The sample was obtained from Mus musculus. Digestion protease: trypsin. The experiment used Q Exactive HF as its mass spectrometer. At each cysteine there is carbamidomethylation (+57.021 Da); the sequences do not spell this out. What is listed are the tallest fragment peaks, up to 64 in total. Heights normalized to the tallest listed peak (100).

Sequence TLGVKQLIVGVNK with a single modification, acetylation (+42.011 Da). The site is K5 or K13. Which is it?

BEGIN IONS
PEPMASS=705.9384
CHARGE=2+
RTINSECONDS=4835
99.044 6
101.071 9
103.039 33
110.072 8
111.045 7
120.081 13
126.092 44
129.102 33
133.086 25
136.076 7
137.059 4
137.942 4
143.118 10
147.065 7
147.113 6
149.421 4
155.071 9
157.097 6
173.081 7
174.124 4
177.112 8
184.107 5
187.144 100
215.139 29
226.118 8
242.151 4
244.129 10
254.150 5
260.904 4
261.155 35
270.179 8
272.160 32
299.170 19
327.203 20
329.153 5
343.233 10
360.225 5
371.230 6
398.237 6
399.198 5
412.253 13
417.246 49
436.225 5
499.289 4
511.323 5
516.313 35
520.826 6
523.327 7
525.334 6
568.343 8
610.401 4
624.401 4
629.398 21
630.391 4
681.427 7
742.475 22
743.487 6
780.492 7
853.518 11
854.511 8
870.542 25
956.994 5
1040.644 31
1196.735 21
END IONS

The site is K5: TLGVK[+42.0106]QLIVGVNK. On the basis of y(2) at 261.155, y(4) at 417.246 and y(5) at 516.313, the site that fits is K5, not K13.

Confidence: very strong
Fragment matches:
m/z 187.144: a(2)
m/z 417.246: y(4)
m/z 126.092: immonium K(ac)-NH3
m/z 261.155: y(2)
m/z 516.313: y(5)
m/z 129.102: y(1)-H2O
m/z 272.160: b(3)
m/z 1040.644: y(9)
m/z 215.139: b(2)
m/z 870.542: y(8)
m/z 742.475: y(7)
m/z 629.398: y(6)
m/z 1196.735: y(11)
m/z 327.203: int GVK[+42.0106]
m/z 299.170: int K[+42.0106]Q
m/z 412.253: int K[+42.0106]QL
m/z 853.518: y(8)-NH3
m/z 244.129: y(2)-NH3
m/z 143.118: immonium K(ac)
m/z 343.233: a(4)
m/z 101.071: immonium Q
m/z 270.179: int VK[+42.0106]
m/z 523.327: b(5)-H2O
m/z 147.113: y(1)
m/z 398.237: int VK[+42.0106]Q
m/z 371.230: b(4)
m/z 157.097: int GV
m/z 520.826: y(9)^2
m/z 511.323: int VK[+42.0106]QL
m/z 360.225: y(3)
m/z 254.150: b(3)-H2O
m/z 242.151: int QL
m/z 499.289: y(5)-NH3